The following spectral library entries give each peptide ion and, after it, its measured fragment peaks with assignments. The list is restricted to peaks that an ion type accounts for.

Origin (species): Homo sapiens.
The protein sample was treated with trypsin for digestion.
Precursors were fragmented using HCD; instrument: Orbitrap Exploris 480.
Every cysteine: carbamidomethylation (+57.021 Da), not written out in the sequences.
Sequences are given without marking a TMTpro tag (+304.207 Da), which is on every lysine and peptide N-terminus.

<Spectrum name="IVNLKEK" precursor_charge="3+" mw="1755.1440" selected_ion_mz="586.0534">
<msms>
<p mz="305.214" intensity="85" ion="tag ion"/>
<p mz="390.303" intensity="38" ion="a1"/>
<p mz="418.298" intensity="100" ion="b1"/>
<p mz="451.319" intensity="79" ion="y1"/>
<p mz="517.366" intensity="45" ion="b2"/>
<p mz="580.359" intensity="50" ion="y2"/>
<p mz="620.398" intensity="24" ion="y5^2+"/>
<p mz="631.409" intensity="43" ion="b3"/>
<p mz="669.931" intensity="40" ion="y6^2+"/>
<p mz="744.492" intensity="29" ion="b4"/>
<p mz="1012.663" intensity="18" ion="y3"/>
</msms>
</Spectrum>
Probability: 99%